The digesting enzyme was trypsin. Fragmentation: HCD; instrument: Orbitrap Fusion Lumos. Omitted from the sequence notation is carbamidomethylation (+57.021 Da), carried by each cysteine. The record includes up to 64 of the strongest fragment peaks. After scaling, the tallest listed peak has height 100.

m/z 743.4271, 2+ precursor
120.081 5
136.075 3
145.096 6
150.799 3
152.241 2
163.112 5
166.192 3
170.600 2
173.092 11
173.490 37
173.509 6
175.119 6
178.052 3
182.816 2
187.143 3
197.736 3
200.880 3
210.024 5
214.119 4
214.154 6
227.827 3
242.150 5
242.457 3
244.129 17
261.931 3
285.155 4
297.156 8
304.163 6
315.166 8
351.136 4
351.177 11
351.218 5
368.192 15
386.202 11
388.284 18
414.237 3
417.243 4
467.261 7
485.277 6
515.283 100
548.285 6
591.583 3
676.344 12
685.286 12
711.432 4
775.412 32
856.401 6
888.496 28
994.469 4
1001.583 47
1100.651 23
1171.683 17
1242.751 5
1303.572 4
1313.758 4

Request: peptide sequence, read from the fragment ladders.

The precursor appears at m/z 743.4271 with charge 2+; its neutral mass is 1484.840 Da.

y ions: C-terminus first, starting mass water plus a proton (19.018):
y1 175.119: +156.101 = R
y2 304.163: +129.044 = E
y3 417.243: +113.080 = L/I
y4 548.285: +131.042 = M
y5 676.344: +128.059 = Q
y6 775.412: +99.068 = V
y7 888.496: +113.084 = L/I
y8 1001.583: +113.087 = L/I
y9 1100.651: +99.068 = V
y10 1171.683: +71.032 = A
y12 1313.758: +142.075 = perhaps A + A
From the last y ion to the intact peptide (MH+): 172.09 = possibly A + T

b ladder as read from the N-terminus, with a proton (1.007) as the base:
b2 173.092: +172.085 = possibly A + T
b3 244.129: +71.037 = A
b4 315.166: +71.037 = A
b5 386.202: +71.036 = A
b ion 711.432: +325.230 = an open gap

Together the steps give [gap 172.085]AAAVLLVQMLER, with each open stretch written as its mass. Mass does not tell L from I, so L stands for either.

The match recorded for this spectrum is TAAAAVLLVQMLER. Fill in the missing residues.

- TA: calculated 172.085, observed 172.085
Calculated mass 1484.838 Da; observed 1484.840 Da.

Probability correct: 99%
Peak annotations: {"175.119": "y1", "304.163": "y2", "417.243": "y3", "548.285": "y4", "676.344": "y5", "775.412": "y6", "888.496": "y7", "1001.583": "y8", "1100.651": "y9", "1171.683": "y10", "1313.758": "y12", "173.092": "b2", "244.129": "b3", "315.166": "b4", "386.202": "b5", "711.432": "b8", "297.156": "b4-H2O", "368.192": "b5-H2O", "467.261": "b6-H2O", "145.096": "a2", "214.119": "AAA internal", "242.150": "AAV internal", "285.155": "AAAA internal"}